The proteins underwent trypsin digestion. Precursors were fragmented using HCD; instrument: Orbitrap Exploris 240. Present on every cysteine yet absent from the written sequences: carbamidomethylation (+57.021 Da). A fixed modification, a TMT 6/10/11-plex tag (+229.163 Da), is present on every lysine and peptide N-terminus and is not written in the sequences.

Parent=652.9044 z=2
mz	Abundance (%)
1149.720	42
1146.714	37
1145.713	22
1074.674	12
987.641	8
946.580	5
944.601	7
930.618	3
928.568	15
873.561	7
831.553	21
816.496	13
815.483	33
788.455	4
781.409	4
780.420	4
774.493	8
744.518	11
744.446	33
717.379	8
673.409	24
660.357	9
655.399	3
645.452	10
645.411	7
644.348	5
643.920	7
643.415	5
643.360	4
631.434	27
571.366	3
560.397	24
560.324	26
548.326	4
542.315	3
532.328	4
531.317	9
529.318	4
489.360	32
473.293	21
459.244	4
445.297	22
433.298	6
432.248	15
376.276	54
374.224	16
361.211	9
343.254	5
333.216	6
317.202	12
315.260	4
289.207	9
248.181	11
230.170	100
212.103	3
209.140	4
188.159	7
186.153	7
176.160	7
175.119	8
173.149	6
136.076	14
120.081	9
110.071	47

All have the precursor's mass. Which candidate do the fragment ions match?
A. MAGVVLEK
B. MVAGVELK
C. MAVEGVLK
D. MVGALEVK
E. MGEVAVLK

Best fit: C

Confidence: 99%
Annotation: 230.170: tag ion | 376.276: y1 | 489.360: y2 | 432.248: b2 | 645.452: y4 | 660.357: b4 | 531.317: b3 | 361.211: b1 | 774.493: y5 | 717.379: b5 | 944.601: y7 | 873.561: y6 | 333.216: a1
Probable co-eluting peptide: SGVSLAALK (2+), giving 374.224: b2 | 473.293: b3 | 560.324: b4 | 560.397: y3 | 631.434: y4 | 673.409: b5 | 744.446: b6 | 744.518: y5 | 815.483: b7 | 831.553: y6 | 928.568: b8 | 930.618: y7 | 987.641: y8